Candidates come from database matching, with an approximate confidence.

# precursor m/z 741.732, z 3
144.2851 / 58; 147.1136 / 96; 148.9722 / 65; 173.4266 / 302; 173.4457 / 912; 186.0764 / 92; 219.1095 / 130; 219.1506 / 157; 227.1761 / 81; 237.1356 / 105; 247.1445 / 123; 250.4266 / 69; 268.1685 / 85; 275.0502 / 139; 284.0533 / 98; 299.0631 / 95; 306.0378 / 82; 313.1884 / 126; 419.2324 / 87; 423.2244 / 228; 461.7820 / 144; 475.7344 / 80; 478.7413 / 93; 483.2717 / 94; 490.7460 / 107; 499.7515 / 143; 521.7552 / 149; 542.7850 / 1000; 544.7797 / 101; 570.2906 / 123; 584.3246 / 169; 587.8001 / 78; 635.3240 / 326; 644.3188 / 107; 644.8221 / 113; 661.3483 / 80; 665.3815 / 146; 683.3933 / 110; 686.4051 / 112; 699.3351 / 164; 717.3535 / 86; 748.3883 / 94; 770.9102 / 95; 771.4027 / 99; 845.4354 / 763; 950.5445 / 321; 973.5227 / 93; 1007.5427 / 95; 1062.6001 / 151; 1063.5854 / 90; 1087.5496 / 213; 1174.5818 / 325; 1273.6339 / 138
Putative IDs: {"FVVHTVGPIVSGGQPSKEQEK": "99%"}
Theoretical neutral mass: 2222.1695 Da | Bond coverage: 12 of 20 | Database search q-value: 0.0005 | Measured neutral mass: 2222.174 Da
Peak labels:
| m/z | ion |
|---|---|
| 147.1136 | y1 |
| 661.3483 | y5 |
| 748.3883 | y6 |
| 845.4354 | y7 |
| 423.2244 | y7++ |
| 1087.5496 | y10 |
| 1174.5818 | y11 |
| 587.8001 | y11++ |
| 1273.6339 | y12 |
| 770.9102 | y15++ |
| 247.1445 | b2 |
| 483.2717 | b4 |
| 584.3246 | b5 |
| 683.3933 | b6 |
| 419.2324 | b8++ |
| 950.5445 | b9 |
| 644.3188 | y5-NH3 |
| 478.7413 | y8-NH3++ |
| 665.3815 | b6-H2O |
| 219.1506 | a2 |
| 268.1685 | int GPI |
| 313.1884 | int PSK |
| 570.2906 | int PSKEQ |
| 699.3351 | int PSKEQE |

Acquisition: Derived from Clostridioides difficile 630. RNA-binding proteins of Clostridium difficile strain 630 were captured from cell lysate with biotinylated bait RNAs on streptavidin beads and identified by mass spectrometry. Recorded for this sample: strain: 630; material: cell lysate; extract: RNA-bait pull-down eluate (streptavidin beads). Proteins were proteolysed with trypsin. Data were collected with HCD fragmentation on Orbitrap Fusion.